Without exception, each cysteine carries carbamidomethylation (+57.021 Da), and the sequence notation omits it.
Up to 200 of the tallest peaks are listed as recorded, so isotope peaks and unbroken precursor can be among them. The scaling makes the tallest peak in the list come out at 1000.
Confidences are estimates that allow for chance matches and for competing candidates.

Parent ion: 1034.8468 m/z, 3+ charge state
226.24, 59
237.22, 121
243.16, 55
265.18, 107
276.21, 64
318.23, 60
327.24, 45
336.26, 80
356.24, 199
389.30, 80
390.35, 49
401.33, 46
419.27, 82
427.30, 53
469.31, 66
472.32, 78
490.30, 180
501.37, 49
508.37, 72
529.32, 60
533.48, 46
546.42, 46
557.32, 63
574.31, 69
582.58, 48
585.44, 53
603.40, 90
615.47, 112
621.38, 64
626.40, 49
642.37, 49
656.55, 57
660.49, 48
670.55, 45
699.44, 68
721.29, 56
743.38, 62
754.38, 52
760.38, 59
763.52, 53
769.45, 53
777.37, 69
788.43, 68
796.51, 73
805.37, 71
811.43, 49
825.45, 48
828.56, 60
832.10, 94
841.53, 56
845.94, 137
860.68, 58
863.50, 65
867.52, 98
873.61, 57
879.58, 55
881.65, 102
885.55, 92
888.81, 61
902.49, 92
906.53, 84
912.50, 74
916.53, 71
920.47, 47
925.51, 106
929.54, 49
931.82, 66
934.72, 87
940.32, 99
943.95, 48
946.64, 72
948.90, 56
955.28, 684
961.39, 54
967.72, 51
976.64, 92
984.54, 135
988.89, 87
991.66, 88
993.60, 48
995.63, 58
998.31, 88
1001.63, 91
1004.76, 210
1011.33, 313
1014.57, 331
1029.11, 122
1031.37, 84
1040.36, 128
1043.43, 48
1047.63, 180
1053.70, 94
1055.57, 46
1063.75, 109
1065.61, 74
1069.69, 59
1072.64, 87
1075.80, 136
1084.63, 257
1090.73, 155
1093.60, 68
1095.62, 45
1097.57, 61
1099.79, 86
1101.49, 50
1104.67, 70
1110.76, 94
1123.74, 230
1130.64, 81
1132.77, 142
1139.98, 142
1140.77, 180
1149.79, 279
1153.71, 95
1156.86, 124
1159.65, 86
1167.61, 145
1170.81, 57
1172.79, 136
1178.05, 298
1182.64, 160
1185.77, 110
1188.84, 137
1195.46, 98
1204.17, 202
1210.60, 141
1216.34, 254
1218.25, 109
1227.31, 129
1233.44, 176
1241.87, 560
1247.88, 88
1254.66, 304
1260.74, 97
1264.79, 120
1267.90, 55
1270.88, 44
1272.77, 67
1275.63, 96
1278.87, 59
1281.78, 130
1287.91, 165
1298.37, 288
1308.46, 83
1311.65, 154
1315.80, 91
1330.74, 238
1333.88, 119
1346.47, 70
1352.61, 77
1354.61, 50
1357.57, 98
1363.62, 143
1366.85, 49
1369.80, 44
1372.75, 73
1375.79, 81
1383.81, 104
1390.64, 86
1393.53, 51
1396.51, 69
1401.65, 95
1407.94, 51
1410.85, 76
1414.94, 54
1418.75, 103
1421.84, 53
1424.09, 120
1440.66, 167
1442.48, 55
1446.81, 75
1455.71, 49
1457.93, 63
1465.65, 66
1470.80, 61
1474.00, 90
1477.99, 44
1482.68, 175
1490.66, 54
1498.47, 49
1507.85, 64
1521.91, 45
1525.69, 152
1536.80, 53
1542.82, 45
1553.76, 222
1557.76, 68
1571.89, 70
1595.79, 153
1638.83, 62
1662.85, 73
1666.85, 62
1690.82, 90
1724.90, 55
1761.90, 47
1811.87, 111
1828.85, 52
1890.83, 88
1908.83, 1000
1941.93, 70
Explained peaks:
356.24  y3
469.31  y4
699.44  y6
925.51  y8
1482.68  y12
1595.79  y13
1724.90  y14
1811.87  y15
1908.83  y16
955.28  y16++
1241.87  y22++
1298.37  y23++
1333.88  y24++
265.18  b2
336.26  b3
621.38  b6
863.50  b9
1507.85  b15
419.27  b4-H2O
490.30  b5-H2O
788.43  b8-H2O
906.53  y15++ or a10
1011.33  y17++ or b19++
1029.11  precursor-H2O+++
Call: TYATALGQGAFLPSELCLQRPETEIHAE
Estimated probability: 90%
Competing matches: none in contention
PTMs: only the fixed ones
Molecular formula: C136H212N36O45S
Theoretical neutral mass: 3101.5128 Da
Error: +1.9 ppm
Explained intensity: 23%
Source protein: Rho GTPase-activating protein 32 isoform X1 (ARHGAP32, A0ABM5EPP3)
Protein positions: 2081-2108
Organism: Pogona vitticeps
Stretches of unproven order: T1-Y2, G7-G9, A10-L12, C17-R20, P21-E22, T23-E24, H26-E28

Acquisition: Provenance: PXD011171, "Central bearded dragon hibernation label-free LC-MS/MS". Source organism: Pogona vitticeps. Enzymatic digestion was performed using trypsin. The instrument was Orbitrap Fusion Lumos. Fragment m/z values are accurate only to about 0.5.